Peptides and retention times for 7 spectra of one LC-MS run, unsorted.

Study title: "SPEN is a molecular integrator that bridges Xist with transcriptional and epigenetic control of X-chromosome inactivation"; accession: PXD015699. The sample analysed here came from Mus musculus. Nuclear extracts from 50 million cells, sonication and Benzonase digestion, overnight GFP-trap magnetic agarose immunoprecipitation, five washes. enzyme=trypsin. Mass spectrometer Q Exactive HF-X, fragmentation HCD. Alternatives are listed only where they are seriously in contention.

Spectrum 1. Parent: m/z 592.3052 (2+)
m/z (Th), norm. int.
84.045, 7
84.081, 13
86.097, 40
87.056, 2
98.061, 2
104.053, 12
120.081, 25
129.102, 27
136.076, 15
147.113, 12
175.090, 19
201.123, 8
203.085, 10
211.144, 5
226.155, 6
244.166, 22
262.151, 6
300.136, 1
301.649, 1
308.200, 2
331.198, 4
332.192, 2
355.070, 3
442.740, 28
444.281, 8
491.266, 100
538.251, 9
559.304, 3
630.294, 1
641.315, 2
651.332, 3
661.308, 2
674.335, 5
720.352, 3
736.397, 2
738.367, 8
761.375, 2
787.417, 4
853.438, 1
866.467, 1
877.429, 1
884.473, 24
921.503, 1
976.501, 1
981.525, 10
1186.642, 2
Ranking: {"MAPPIDDLSPK": "firm, 99%"}
Peaks accounted for: y(1) +K (147.113), y(2) +P (244.166), y(3) +S (331.198), y(4) +L (444.281), y(5) +D (559.304), y(6) +D (674.335), y(7) +I (787.417), y(8) +P (884.473), y(8)²⁺ (442.740), y(9) +P (981.525), y(9)²⁺ (491.266), b(2) +MA (203.085), b(3) +P (300.136), y(1)-H2O (129.102), y(2)-H2O (226.155), y(8)-H2O (866.467), a(2) (175.090), LS internal (201.123), PI internal (211.144), PPIDD internal (538.251), PIDDLS internal (641.315), PPIDDL internal (651.332), imm(K-NH3) (84.081), imm(L/I) (86.097), imm(M) (104.053)
Recorded at 54.5 min

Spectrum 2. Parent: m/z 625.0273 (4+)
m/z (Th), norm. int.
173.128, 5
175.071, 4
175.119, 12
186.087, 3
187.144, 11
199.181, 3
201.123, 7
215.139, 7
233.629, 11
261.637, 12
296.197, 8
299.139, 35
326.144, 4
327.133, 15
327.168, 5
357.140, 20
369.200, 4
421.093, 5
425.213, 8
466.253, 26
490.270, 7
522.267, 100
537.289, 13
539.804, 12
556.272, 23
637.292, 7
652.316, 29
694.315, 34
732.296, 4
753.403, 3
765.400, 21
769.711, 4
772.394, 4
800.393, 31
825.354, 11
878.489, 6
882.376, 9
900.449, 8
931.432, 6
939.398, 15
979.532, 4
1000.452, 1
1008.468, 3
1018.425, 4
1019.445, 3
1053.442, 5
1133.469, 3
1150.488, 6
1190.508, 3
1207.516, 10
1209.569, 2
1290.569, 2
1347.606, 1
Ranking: {"KAPGSDPFMSSGQGPNGGMGDPYSR": "firm, 99%"}
Peaks accounted for: y(1) +R (175.119), y(3) +YS (425.213), y(4) +P (522.267), y(4)²⁺ (261.637), y(5) +D (637.292), y(6) +G (694.315), y(7) +M (825.354), y(8) +G (882.376), y(9) +G (939.398), y(10) +N (1053.442), y(11) +P (1150.488), y(12) +G (1207.516), b(6) (556.272), b(7)²⁺ +P (327.168), b(8) +F (800.393), b(9) +M (931.432), b(13) (1290.569), b(14) +G (1347.606), y(11)-NH3 (1133.469), b(10)-H2O (1000.452), a(8) (772.394), SS internal (175.071), GQ internal (186.087), GPNG internal (326.144), PGSD internal (357.140)
Recorded at 50.7 min

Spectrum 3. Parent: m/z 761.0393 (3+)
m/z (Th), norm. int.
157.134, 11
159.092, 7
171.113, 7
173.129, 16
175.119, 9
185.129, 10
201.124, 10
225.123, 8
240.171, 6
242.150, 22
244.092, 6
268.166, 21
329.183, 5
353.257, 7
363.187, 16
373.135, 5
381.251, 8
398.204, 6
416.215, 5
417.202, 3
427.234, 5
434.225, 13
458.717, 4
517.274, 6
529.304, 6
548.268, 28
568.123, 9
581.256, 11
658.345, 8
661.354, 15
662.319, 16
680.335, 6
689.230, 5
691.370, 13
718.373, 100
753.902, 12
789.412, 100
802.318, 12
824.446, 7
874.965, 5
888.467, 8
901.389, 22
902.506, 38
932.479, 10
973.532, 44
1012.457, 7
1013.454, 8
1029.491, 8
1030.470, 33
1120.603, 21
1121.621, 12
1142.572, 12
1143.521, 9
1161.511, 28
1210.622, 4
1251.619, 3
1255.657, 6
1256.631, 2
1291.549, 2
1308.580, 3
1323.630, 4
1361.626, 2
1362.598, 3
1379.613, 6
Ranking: {"IQSSLEEENMFAIAGINASEK": "firm, 99%"}
Peaks accounted for: y(3) +SEK (363.187), y(4) +A (434.225), y(5) +N (548.268), y(6) +I (661.354), y(7) +G (718.373), y(8) +A (789.412), y(10) +AI (973.532), y(11) +F (1120.603), b(2) +IQ (242.150), b(3) +S (329.183), b(4) +S (416.215), b(5) +L (529.304), b(6) +E (658.345), b(9) +EEN (1030.470), b(10) +M (1161.511), b(11) +F (1308.580), b(12) +A (1379.613), y(4)-NH3 (417.202), b(2)-NH3 (225.123), b(4)-H2O (398.204), b(9)-H2O (1012.457), b(11)-NH3 (1291.549), b(12)-NH3 (1362.598), AI-CO internal (157.134), GI internal (171.113), SL-CO internal (173.129), AI internal (185.129), SL internal (201.124), EN internal (244.092), EEN internal (373.135), b(9)-H2O iso1 (1013.454)
Recorded at 79.4 min

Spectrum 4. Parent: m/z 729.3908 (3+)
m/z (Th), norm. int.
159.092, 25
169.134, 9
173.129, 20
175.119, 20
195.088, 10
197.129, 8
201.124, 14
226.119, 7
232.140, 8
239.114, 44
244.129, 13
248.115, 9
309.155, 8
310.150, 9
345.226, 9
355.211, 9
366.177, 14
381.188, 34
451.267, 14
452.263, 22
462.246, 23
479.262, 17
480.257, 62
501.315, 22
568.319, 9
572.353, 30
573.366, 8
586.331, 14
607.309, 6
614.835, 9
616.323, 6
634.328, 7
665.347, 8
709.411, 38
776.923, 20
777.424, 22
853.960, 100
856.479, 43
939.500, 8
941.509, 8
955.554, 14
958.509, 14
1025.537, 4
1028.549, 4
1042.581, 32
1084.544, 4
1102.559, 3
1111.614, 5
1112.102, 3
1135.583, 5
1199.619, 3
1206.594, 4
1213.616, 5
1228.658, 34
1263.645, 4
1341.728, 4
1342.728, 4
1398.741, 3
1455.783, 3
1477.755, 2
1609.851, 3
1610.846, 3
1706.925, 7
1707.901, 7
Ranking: {"HTAAVPGPGGIWSVFHAGVIGR": "firm, 99%"}
Peaks accounted for: y(1) +R (175.119), y(2) +G (232.140), y(3) +I (345.226), y(5) +GV (501.315), y(6) +A (572.353), y(7) +H (709.411), y(7)²⁺ (355.211), y(8) +F (856.479), y(9) +V (955.554), y(10) +S (1042.581), y(11) +W (1228.658), y(11)²⁺ (614.835), y(12) +I (1341.728), y(14) +GG (1455.783), y(15)²⁺ +P (776.923), y(16) +G (1609.851), y(17) +P (1706.925), y(17)²⁺ (853.960), b(2) +HT (239.114), b(3) +A (310.150), b(4) +A (381.188), b(5) +V (480.257), b(7) +PG (634.328), b(11) (958.509), b(15) (1477.755), b(5)-H2O (462.246), b(13)-H2O (1213.616), b(13)-H2O²⁺ (607.309), a(5) (452.263), VP-CO internal (169.134), VP internal (197.129), TAA-H2O internal (226.119), TAA internal (244.129), PGPG internal (309.155), PGPGG internal (366.177), PGPGGI internal (479.262), imm(W) (159.092), y(15)²⁺ iso1 (777.424), y(12) iso1 (1342.728), y(16) iso1 (1610.846)
Recorded at 70.7 min

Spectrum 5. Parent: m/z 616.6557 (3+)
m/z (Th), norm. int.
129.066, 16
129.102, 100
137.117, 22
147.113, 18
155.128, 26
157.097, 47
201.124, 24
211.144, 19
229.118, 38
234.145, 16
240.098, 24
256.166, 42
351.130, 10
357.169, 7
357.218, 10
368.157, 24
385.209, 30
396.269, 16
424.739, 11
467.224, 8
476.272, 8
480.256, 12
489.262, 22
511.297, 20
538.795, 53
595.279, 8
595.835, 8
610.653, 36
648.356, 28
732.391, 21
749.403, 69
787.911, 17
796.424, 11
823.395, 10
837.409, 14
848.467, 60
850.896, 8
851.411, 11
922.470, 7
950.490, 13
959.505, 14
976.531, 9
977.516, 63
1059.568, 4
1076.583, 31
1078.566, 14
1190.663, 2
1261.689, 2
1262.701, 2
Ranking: {"QQQMAALTKEKDELSK": "firm, 99%"}
Peaks accounted for: y(1) +K (147.113), y(2) +S (234.145), y(4) +EL (476.272), y(8) (976.531), y(10) +LT (1190.663), y(10)²⁺ (595.835), y(11) +A (1261.689), y(13)²⁺ +MA (732.391), y(14)²⁺ +Q (796.424), y(1)-H2O (129.102), y(8)-NH3 (959.505), y(8)-NH3²⁺ (480.256), y(9)-H2O (1059.568), y(14)-NH3²⁺ (787.911), b(2)-NH3 (240.098), b(3)-NH3 (368.157), parent-H2O³⁺ (610.653), AAL internal (256.166), y(11) iso1 (1262.701)
Recorded at 35.7 min

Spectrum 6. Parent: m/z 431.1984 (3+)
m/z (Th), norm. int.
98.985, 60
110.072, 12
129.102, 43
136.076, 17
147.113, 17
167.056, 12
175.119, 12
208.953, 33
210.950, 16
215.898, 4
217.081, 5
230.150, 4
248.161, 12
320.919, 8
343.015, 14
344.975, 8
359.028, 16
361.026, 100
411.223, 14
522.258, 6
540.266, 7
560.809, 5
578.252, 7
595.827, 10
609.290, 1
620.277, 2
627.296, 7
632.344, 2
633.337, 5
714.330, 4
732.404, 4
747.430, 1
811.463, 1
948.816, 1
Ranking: {"KYNGDSSEYTK": "firm, 99%"}
Peaks accounted for: y(1) +K (147.113), y(2) +T (248.161), y(3) +Y (411.223), y(4) +E (540.266), y(5) +S (627.296), y(6) +S (714.330), b(5) (578.252), y(1)-H2O (129.102), y(2)-H2O (230.150), y(4)-H2O (522.258), y(5)-H2O (609.290), imm(Y) (136.076)
Recorded at 19.5 min

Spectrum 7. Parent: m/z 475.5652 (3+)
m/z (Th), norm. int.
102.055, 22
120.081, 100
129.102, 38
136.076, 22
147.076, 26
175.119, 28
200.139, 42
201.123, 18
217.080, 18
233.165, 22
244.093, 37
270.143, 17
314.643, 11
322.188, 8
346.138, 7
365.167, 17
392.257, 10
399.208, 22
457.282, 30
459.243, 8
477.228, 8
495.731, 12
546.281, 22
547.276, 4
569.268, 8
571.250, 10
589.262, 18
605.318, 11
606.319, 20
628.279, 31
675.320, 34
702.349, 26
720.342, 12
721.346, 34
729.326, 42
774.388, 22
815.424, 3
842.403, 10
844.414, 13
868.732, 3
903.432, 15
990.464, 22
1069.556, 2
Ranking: {"SSLFSEVESHFR": "firm, 99%"}
Peaks accounted for: y(1) +R (175.119), y(2) +F (322.188), y(3) +H (459.243), y(4) +S (546.281), y(5) +E (675.320), y(6) +V (774.388), y(7) +E (903.432), y(8) +S (990.464), y(8)²⁺ (495.731), y(9)²⁺ +F (569.268), b(3)-H2O (270.143), a(2) (147.076), imm(E) (102.055), imm(F) (120.081)
Recorded at 64.5 min